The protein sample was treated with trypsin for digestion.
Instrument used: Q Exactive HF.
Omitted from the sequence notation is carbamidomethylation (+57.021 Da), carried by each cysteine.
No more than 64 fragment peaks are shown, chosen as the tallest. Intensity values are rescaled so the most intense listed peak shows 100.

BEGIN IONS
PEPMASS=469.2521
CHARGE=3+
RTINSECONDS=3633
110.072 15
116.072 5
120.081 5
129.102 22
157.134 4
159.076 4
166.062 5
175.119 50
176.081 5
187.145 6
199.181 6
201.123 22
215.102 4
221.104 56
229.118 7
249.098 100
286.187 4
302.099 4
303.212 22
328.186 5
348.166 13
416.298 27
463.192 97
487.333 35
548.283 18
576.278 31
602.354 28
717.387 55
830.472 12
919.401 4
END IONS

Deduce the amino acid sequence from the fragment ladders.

With a charge of 3+, the precursor at m/z 469.2521 amounts to 1404.734 Da as a neutral molecule.

Beginning at water plus a proton (19.018), read the y ions from the C-terminus:
y1 175.119: +156.101 = R
y2 303.212: +128.093 = K
y3 416.298: +113.086 = L/I
y4 487.333: +71.035 = A
y5 602.354: +115.021 = D
y6 717.387: +115.033 = D
y7 830.472: +113.085 = L/I
Remainder from the last y ion to MH+: 575.27 = an unread stretch

b ions, from the N-terminus, starting at a proton (1.007):
b2 249.098: +248.091 = a gap that could be M(+15.99) + T
b3 348.166: +99.068 = V
b4 463.192: +115.026 = D
b5 576.278: +113.086 = L/I

So far the sequence reads [248.091]VDLLDDALKR, with masses in place of the unread parts. Each L may be isoleucine.

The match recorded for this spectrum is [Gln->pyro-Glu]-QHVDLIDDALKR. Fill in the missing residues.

Gap 248.091 -> [Gln->pyro-Glu]-QH (248.091)
Total: 1404.736 Da calculated, 1404.734 Da from the precursor.

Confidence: very strong
Annotated peaks:
Imm-H: 110.072
y1: 175.119
internal DL-CO: 201.123
internal VD: 215.102
a2: 221.104
internal DL: 229.118
b2: 249.098
y2-NH3: 286.187
internal DDA: 302.099
y2: 303.212
internal VDL: 328.186
b3: 348.166
y3: 416.298
b4: 463.192
y4: 487.333
a5: 548.283
b5: 576.278
y5: 602.354
y6: 717.387
y7: 830.472